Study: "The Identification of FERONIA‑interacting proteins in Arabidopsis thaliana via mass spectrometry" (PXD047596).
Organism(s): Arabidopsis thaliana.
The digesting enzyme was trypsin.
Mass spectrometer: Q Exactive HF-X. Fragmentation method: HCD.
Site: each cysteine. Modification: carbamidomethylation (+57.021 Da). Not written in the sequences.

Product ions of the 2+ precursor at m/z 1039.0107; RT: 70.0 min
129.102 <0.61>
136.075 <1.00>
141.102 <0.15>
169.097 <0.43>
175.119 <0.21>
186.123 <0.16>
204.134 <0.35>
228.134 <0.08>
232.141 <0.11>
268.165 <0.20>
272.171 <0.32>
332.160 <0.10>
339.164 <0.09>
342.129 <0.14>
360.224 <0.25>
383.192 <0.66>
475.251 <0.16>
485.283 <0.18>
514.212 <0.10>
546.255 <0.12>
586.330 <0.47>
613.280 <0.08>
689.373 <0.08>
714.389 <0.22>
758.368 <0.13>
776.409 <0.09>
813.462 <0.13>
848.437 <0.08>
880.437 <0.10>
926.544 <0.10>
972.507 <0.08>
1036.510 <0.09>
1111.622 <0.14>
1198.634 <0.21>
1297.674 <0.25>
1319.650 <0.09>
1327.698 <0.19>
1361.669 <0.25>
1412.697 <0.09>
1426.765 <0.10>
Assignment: KDETGQVYYLYEIDGVGK [0.90]
Formula: C94H141N21O32
Calculated monoisotopic mass: 2076.0052 Da
Intensity explained: 35%
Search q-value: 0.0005
Neutral mass: 2076.007 Da
Annotated peaks: y1-H2O+ = 129.102; Y immonium = 136.075; y2-H2O+ = 186.123; y2+ = 204.134; y4+ = 360.224; y5+ = 475.251; b5-NH3+ = 514.212; b7+ = 758.368; y8+ = 880.437; y11+ = 1319.650